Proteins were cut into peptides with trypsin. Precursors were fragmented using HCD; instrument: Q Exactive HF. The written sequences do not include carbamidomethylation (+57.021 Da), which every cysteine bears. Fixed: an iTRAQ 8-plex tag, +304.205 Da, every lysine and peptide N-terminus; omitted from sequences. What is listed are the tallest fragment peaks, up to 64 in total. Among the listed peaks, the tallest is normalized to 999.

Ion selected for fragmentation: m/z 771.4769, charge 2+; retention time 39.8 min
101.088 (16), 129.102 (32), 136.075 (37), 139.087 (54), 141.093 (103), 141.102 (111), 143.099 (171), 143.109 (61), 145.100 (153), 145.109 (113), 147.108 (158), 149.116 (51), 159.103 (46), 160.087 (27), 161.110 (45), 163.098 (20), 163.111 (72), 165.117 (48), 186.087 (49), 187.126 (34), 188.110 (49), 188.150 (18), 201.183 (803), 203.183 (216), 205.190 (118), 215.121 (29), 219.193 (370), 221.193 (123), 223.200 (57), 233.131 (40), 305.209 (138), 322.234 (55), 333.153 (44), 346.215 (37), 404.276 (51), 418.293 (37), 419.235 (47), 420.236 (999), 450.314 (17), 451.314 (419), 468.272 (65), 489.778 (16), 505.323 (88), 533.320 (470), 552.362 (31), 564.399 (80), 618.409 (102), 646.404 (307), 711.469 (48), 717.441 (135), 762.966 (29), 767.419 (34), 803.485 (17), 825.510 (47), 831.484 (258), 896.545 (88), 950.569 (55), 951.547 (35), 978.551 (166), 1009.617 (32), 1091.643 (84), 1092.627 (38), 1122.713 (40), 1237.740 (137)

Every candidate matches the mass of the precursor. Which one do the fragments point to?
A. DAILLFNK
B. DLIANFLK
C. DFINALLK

Best fit: B

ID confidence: secure
What each peak is: 420.236 (b1); 533.320 (b2); 451.314 (y1); 646.404 (b3); 831.484 (b5); 978.551 (b6); 305.209 (intact tag); 717.441 (b4); 618.409 (a3); 505.323 (y6²⁺); 896.545 (y5); 1091.643 (b7); 564.399 (y2); 186.087 (AN internal); 711.469 (y3); 825.510 (y4); 333.153 (ANF internal); 1122.713 (y7); 762.966 (prec-NH3²⁺); 803.485 (a5)